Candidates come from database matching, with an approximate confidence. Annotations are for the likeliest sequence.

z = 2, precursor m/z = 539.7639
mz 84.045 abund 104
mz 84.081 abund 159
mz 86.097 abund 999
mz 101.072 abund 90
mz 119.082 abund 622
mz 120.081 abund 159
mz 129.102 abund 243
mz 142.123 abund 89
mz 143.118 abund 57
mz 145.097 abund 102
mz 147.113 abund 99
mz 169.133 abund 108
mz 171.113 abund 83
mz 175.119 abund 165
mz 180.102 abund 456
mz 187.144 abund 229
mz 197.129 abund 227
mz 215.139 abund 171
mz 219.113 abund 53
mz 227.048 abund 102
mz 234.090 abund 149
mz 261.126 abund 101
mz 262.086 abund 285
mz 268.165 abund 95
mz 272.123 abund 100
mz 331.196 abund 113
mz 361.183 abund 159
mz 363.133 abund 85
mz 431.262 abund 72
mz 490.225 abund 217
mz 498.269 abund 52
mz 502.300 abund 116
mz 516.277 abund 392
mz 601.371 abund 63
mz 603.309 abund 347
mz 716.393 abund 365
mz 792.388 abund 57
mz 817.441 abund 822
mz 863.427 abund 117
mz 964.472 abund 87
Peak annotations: 175.119: y1+, 361.183: y3+, 490.225: y4+, 603.309: y5+, 716.393: y6+, 817.441: y7+, 262.086: b2+, 363.133: b3+, 234.090: a2+, 187.144: int TL-CO, 197.129: int TL-H2O, 215.139: int TL, 84.045: imm(E-H2O), 86.097: imm(L/I)
Possible peptides:
#1 TC(+57.02)TLLEGER | 99%
Modified residues: carbamidomethylation on C2; Chemical formula: C43H75N13O17S; Calculated monoisotopic mass: 1077.5125 Da; Error: +0.7 ppm; Matched intensity: 53%; Bond coverage: 6 of 8; Observed mass: 1077.513 Da; Order not shown by the fragments: T1-C2, G7-E8
Probable co-eluting peptide: IM(+15.99)TDVAGNIK [z=2] - 147.113: y1+, 261.126: b2+, 431.262: y4+, 502.300: y5+, 601.371: y6+, 964.472: y9+

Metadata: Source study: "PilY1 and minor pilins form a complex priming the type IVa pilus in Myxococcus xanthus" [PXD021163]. The sample under study is from Myxococcus xanthus DK 1622. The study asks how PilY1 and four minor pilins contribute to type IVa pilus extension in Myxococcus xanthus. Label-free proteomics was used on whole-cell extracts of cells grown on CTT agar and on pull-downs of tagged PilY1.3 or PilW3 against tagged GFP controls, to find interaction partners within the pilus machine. Sample conditions: strain: DK1622 derivative. Digestion enzyme: trypsin. The instrument was Q Exactive.